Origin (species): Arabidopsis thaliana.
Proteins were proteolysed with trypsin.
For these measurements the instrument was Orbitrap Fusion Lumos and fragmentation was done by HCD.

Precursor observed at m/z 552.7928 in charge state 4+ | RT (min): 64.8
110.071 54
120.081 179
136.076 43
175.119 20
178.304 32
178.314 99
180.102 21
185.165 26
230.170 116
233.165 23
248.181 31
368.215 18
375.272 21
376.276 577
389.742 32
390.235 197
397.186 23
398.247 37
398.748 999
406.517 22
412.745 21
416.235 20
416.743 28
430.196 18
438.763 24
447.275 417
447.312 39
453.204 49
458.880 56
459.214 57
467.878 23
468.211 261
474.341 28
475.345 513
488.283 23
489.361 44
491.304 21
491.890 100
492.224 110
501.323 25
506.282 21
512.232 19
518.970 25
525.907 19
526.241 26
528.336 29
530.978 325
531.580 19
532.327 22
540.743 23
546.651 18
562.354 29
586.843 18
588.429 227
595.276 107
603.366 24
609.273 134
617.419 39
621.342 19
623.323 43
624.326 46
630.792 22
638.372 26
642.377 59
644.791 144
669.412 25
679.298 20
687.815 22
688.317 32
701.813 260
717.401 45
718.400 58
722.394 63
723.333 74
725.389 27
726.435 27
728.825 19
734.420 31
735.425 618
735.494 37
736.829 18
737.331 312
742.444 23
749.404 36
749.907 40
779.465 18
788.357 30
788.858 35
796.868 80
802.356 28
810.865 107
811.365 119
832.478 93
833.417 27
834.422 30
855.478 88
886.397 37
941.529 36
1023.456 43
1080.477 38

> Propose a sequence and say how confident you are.
(+229.16)-FEGC(+57.02)YHGHANAFLVK(+229.16) (99%)

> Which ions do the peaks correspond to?
110.07 imm. H, 120.08 imm. F, 136.08 imm. Y, 230.17 whole tag, 376.28 y1, 406.52 b8 3+, 430.20 b9 3+, 468.21 b10 3+, 475.35 y2, 491.89 b11 3+, 492.22 b11 3+ isotope, 506.28 b2, 512.23 b6 2+, 540.74 b7 2+, 588.43 y3, 609.27 b8 2+, 644.79 b9 2+, 701.81 b10 2+, 723.33 b4, 728.83 b11-NH3 2+, 735.49 y4, 737.33 b11 2+, 802.36 b12-NH3 2+, 810.87 b12 2+, 811.37 b12 2+ isotope, 886.40 b5, 1023.46 b6, 1080.48 b7

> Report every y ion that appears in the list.
y1, y2, y3 and y4.